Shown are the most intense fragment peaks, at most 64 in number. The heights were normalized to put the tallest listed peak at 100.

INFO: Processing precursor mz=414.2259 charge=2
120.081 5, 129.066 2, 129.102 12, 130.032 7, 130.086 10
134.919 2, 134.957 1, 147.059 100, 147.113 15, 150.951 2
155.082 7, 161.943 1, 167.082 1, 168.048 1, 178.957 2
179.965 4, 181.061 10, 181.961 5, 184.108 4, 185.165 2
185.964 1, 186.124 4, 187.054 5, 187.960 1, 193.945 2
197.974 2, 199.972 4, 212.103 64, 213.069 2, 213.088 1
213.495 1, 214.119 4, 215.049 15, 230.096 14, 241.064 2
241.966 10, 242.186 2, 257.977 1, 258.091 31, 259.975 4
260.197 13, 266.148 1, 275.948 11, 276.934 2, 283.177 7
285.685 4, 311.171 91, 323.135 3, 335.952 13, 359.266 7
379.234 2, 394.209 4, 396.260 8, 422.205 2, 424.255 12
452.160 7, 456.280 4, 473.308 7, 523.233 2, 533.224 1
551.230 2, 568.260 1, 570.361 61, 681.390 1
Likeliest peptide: (+26)-CQPNVIK [75%]
Observed mass: 826.437 Da
Assignments: y1-H2O = 129.10; b1 = 130.03; y1-NH3 = 130.09; y1 = 147.11; a2 = 230.10; b2-NH3 = 241.06; y2-H2O = 242.19; b2 = 258.09; y2 = 260.20; y5 2+ = 285.69; int(PNV) = 311.17; y3 = 359.27; int(PNVI) = 424.26; b4-NH3 = 452.16; y4-NH3 = 456.28; y4 = 473.31; b5-NH3 = 551.23; b5 = 568.26; y5 = 570.36; y6-NH3 = 681.39

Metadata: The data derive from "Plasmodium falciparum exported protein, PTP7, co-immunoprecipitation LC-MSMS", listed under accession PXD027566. organism=Plasmodium falciparum 3D7. The study characterises PTP7 (PF3D7_0301700), an exported Plasmodium falciparum protein at the Maurer's clefts involved in trafficking the virulence protein EMP1 to the red blood cell surface. GFP-tagged PTP7 was immunoprecipitated from infected red blood cell lysates with GFP-Trap and co-purifying proteins were identified by LC-MS/MS. Experimental condition: material: infected red blood cells, mid-trophozoite stage; genotype: PTP7-GFP endogenous tag; treatment: GFP-Trap pull-down of PTP7-GFP; time: mid-trophozoite stage; medium: RPMI 1640 with human serum and AlbuMAX II, human red blood cells; extract: co-immunoprecipitation eluate (GFP-Trap). Digestion of the proteins employed trypsin. MS used: Q Exactive HF.